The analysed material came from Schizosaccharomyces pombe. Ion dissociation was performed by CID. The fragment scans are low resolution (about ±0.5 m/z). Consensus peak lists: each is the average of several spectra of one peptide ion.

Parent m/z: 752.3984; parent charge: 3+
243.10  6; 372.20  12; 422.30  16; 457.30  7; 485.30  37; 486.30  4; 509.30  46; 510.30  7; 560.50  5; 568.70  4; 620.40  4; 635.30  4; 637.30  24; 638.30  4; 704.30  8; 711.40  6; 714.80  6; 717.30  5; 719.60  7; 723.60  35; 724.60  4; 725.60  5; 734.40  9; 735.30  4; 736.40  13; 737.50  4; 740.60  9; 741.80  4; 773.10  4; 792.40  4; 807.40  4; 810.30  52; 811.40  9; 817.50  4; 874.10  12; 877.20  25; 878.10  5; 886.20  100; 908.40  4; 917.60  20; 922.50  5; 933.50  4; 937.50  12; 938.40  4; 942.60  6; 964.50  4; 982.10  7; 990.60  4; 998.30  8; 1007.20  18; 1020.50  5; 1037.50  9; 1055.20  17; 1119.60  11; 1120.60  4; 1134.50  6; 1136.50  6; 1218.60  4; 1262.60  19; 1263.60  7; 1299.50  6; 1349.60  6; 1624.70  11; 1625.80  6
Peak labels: 422.30 -> y3 +FQK; 509.30 -> y4 +S; 637.30 -> y5 +Q; 736.40 -> y6 +V; 807.40 -> y7 +A; 922.50 -> y8 +D; 1037.50 -> y9 +D; 1136.50 -> y10 +V; 568.70 -> y10²⁺; 723.60 -> y13²⁺ +PLV; 773.10 -> y14²⁺ +V; 886.20 -> y16²⁺ +PE; 942.60 -> y17²⁺ +I; 1007.20 -> y18²⁺ +E; 243.10 -> b2 +IE; 372.20 -> b3 +E; 485.30 -> b4 +I; 711.40 -> b6 +PE; 1119.60 -> b10; 874.10 -> b16²⁺; 917.60 -> b17²⁺ +S; 1055.20 -> b19²⁺ +FQ; 620.40 -> y5-NH3; 877.20 -> y16-H2O²⁺; 933.50 -> y17-H2O²⁺; 792.40 -> b7-H2O; 982.10 -> b18-H2O²⁺; 457.30 -> a4; 810.30 -> b15²⁺ or b7; 486.30 -> b4 M+1; 510.30 -> y4 M+1; 638.30 -> y5 M+1; 737.50 -> y6 M+1; 1120.60 -> b10 M+1
Candidates, best first:
#1 IEEIPEVPLVVDDAVQSFQK	0.99
Molecular formula: C102H163N23O34 | Calculated mass: 2254.1733 Da | Share of listed intensity explained: 73% | Bonds covered: 14 of 19 | Residues whose order the peaks leave open: I1-E2, P5-E6, P8-V10, F18-Q19